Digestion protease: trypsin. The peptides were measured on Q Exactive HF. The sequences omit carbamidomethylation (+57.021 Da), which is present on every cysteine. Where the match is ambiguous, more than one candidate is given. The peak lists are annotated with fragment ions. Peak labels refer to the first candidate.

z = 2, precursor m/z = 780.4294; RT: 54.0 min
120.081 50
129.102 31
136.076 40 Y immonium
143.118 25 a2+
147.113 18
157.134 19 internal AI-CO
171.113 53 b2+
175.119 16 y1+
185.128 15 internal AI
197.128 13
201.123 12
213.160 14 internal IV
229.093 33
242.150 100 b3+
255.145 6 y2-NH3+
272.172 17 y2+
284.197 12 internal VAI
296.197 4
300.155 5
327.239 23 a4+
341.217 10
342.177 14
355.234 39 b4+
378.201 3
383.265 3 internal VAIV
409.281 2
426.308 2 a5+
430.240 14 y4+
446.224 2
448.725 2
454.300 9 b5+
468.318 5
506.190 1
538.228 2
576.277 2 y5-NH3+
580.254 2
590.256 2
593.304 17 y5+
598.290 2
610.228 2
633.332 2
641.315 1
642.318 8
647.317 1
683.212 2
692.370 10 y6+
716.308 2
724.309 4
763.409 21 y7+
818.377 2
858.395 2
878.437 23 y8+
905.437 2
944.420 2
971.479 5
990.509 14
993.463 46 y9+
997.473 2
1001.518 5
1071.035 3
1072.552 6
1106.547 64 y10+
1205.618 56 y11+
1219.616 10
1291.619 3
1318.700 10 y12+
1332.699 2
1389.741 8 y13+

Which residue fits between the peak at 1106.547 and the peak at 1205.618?
That is a gap of 99.071, so it matches valine (V) (residue mass 99.068).

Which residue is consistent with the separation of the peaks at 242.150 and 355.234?
The spacing of 113.084 matches leucine or isoleucine (L/I), whose residue mass is 113.084.

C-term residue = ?
Arginine (R).

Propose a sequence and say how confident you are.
{"AVAIVLDDAVYSAPR": "99%"}

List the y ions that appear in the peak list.
y1, y2, y4, y5, y6, y7, y8, y9, y10, y11, y12 and y13.

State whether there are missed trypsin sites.
The peptide contains none.

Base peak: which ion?
That's b3+ at m/z 242.150, in other words the first 3 residues (AVA), charge 1+.

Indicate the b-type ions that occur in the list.
b2, b3, b4 and b5.